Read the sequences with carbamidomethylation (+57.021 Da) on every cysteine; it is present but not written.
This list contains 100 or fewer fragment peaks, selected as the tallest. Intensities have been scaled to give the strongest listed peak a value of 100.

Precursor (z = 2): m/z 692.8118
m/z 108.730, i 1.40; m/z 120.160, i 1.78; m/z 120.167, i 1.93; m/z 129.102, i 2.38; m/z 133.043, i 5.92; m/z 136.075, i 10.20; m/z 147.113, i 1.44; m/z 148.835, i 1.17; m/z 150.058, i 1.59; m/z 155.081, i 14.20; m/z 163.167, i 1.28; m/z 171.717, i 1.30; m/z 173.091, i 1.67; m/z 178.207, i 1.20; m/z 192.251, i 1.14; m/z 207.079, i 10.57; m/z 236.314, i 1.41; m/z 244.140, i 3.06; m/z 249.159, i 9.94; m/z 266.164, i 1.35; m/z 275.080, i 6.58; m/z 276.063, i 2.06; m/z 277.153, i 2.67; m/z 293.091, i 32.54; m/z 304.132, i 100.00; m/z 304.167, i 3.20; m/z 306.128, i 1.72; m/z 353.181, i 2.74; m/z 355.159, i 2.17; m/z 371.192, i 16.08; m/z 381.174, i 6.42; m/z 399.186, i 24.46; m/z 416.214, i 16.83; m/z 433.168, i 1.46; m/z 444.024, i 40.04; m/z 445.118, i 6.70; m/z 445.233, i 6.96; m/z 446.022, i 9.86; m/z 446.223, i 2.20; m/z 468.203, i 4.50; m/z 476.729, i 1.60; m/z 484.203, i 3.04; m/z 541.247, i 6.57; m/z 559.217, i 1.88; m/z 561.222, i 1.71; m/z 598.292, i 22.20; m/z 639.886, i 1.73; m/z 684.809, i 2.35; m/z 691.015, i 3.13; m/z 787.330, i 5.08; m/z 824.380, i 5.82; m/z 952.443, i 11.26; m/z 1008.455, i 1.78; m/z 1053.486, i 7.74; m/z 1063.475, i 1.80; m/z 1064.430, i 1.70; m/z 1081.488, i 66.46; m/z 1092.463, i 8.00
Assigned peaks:
150.058: y1
155.081: int. PG
207.079: y2
244.140: b2
304.132: y3
355.159: int. QPE
476.729: b8++
484.203: int. EPEQ
541.247: b9++
598.292: b5
787.330: y7
824.380: b7
952.443: b8
1053.486: a9
1063.475: b9-H2O
1081.488: b9
Rank 1: SRQPEPEQEPGM (prob. 0.99)
Modified residues: none | Elemental formula: C56H89N17O22S | Calculated mass: 1383.6089 Da | Error: +0.1 ppm | Share of listed intensity explained: 51% | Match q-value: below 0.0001 | Observed mass: 1383.609 Da | Termini: one end was not made by the enzyme | Order taken from the database: S1-R2, Q3-E5, P6-E7

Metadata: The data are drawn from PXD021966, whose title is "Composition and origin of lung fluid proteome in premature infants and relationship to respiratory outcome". Organism(s): Homo sapiens. Recorded for this sample: material: tracheal aspirate; clinical group: intubated premature infant with lung injury. The peptides result from digestion with trypsin. Instrument used: Q Exactive. Fragmentation used: HCD.